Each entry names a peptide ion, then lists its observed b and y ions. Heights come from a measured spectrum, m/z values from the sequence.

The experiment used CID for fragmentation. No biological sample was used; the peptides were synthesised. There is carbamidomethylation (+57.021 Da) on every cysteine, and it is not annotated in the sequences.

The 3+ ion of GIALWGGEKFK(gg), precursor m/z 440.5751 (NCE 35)
171.11; 12 (b2)
242.15; 7 (b3)
261.16; 4 (y1)
355.23; 5 (b4)
390.21; 7 (y6 2+)
408.22; 3 (y2)
483.25; 35 (y7 2+)
530.28; 4 (b10 2+)
536.32; 1 (y3)
539.79; 26 (y8 2+)
541.31; 4 (b5)
575.31; 100 (y9 2+)
631.85; 2 (y10 2+)
722.38; 2 (y5)
779.40; 4 (y6)
965.48; 2 (y7)

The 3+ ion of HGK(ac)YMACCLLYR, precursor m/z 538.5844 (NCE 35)
175.12; 6 (y1)
264.63; 3 (b4 2+)
282.68; 4 (y4 2+)
330.15; 20 (b5 2+)
338.18; 65 (y2)
362.69; 13 (y5 2+)
365.19; 38 (b3)
442.71; 37 (y6 2+)
445.69; 37 (b7 2+)
451.27; 51 (y3)
478.23; 16 (y7 2+)
525.70; 26 (b8 2+)
528.26; 18 (b4)
564.35; 27 (y4)
582.24; 53 (b9 2+)
625.28; 8 (y9 2+)
638.79; 100 (b10 2+)
659.30; 26 (b5)
720.32; 26 (b11 2+)
724.38; 43 (y5)
730.33; 30 (b6)
884.41; 31 (y6)
890.36; 9 (b7)
955.45; 12 (y7)
1050.40; 4 (b8)
1163.48; 3 (b9)

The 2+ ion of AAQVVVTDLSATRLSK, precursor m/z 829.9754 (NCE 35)
271.14; 10 (b3)
347.23; 6 (y3)
370.21; 20 (b4)
438.27; 1 (y8 2+)
469.28; 31 (b5)
495.78; 1 (y9 2+)
503.33; 9 (y4)
546.31; 2 (y10 2+)
568.35; 18 (b6)
595.84; 5 (y11 2+)
604.38; 13 (y5)
645.37; 13 (y12 2+)
656.86; 4 (b13 2+)
669.39; 11 (b7)
675.41; 27 (y6)
694.91; 15 (y13 2+)
713.41; 3 (b14 2+)
756.92; 24 (b15 2+)
758.94; 22 (y14 2+)
762.45; 47 (y7)
784.42; 17 (b8)
794.46; 14 (y15 2+)
875.53; 96 (y8)
897.50; 10 (b9)
984.54; 6 (b10)
990.56; 41 (y9)
1055.57; 2 (b11)
1091.61; 100 (y10)
1156.62; 5 (b12)
1190.67; 93 (y11)
1289.74; 49 (y12)
1312.72; 12 (b13)
1388.81; 11 (y13)
1425.81; 14 (b14)
1512.84; 9 (b15)

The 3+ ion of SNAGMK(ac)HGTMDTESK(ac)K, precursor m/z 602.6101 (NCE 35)
202.08; 12 (b2)
273.12; 6 (b3)
317.22; 3 (y2)
375.19; 2 (y6 2+)
384.68; 2 (b7 2+)
404.25; 9 (y3)
440.71; 4 (y7 2+)
461.18; 2 (b5)
463.71; 4 (b9 2+)
491.23; 2 (y8 2+)
519.74; 1 (y9 2+)
529.23; 4 (b10 2+)
533.29; 9 (y4)
586.74; 13 (b11 2+)
588.27; 8 (y10 2+)
631.29; 1 (b6)
634.34; 11 (y5)
637.27; 3 (b12 2+)
673.32; 22 (y11 2+)
701.79; 4 (b13 2+)
738.84; 9 (y12 2+)
745.31; 1 (b14 2+)
749.37; 17 (y6)
767.36; 85 (y13 2+)
768.35; 9 (b7)
802.87; 100 (y14 2+)
830.36; 4 (b15 2+)
859.90; 2 (y15 2+)
880.41; 7 (y7)
926.41; 3 (b9)
1038.48; 2 (y9)
1057.46; 3 (b10)

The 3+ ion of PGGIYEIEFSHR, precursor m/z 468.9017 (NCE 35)
155.08; 3 (b2)
156.59; 3 (y2 2+)
175.12; 7 (y1)
200.11; 3 (y3 2+)
212.10; 4 (b3)
273.64; 22 (y4 2+)
312.18; 13 (y2)
325.19; 14 (b4)
338.16; 14 (y5 2+)
394.71; 43 (y6 2+)
399.21; 44 (y3)
459.23; 7 (y7 2+)
488.25; 17 (b5)
540.76; 20 (y8 2+)
546.28; 96 (y4)
597.30; 3 (y9 2+)
615.79; 5 (b11 2+)
617.29; 98 (b6)
625.81; 36 (y10 2+)
654.32; 100 (y11 2+)
675.32; 74 (y5)
730.38; 33 (b7)
788.40; 10 (y6)
859.42; 20 (b8)
917.45; 2 (y7)
1006.49; 2 (b9)

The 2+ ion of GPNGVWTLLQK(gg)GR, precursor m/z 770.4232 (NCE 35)
232.14; 6 (y2)
269.12; 5 (b3)
326.15; 4 (b4)
425.21; 12 (b5)
465.28; 2 (y7 2+)
474.28; 28 (y3)
558.32; 4 (y8 2+)
602.34; 49 (y4)
607.85; 2 (y9 2+)
611.29; 17 (b6)
636.36; 11 (y10 2+)
654.86; 3 (b11 2+)
693.39; 4 (y11 2+)
712.34; 6 (b7)
715.42; 51 (y5)
741.91; 16 (y12 2+)
825.43; 11 (b8)
828.51; 27 (y6)
929.55; 52 (y7)
938.51; 13 (b9)
1066.57; 9 (b10)
1115.63; 100 (y8)
1214.70; 5 (y9)
1271.72; 5 (y10)
1308.71; 12 (b11)
1365.73; 7 (b12)
1385.76; 2 (y11)

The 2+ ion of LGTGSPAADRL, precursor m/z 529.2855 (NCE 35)
171.11; 1 (b2)
272.16; 4 (b3)
288.20; 6 (y2)
321.68; 6 (y6 2+)
329.18; 2 (b4)
365.20; 2 (y7 2+)
403.23; 5 (y3)
416.21; 17 (b5)
444.23; 24 (y9 2+)
463.74; 16 (b10 2+)
472.74; 31 (y10 2+)
474.27; 8 (y4)
513.27; 2 (b6)
545.30; 3 (y5)
584.30; 2 (b7)
642.36; 100 (y6)
655.34; 1 (b8)
729.39; 13 (y7)
770.37; 3 (b9)
786.41; 16 (y8)
887.46; 4 (y9)
926.47; 1 (b10)
944.48; 4 (y10)

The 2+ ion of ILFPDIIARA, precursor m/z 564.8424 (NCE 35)
227.18; 32 (b2)
246.16; 2 (y2)
317.19; 2 (y3)
329.70; 19 (y6 2+)
374.24; 28 (b3)
378.22; 9 (y7 2+)
430.28; 5 (y4)
451.76; 100 (y8 2+)
508.30; 1 (y9 2+)
520.32; 16 (b9 2+)
543.36; 3 (y5)
658.39; 3 (y6)
699.41; 3 (b6)
755.44; 96 (y7)
812.49; 1 (b7)
883.53; 1 (b8)
902.51; 54 (y8)
1015.59; 2 (y9)

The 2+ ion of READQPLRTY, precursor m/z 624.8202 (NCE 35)
283.13; 2 (y2)
286.15; 1 (b2)
357.19; 1 (b3)
472.22; 100 (b4)
483.76; 13 (b8 2+)
534.28; 6 (b9 2+)
600.27; 9 (b5)
649.37; 5 (y5)
777.43; 72 (y6)
810.41; 4 (b7)
892.45; 1 (y7)
963.49; 3 (y8)
1092.53; 3 (y9)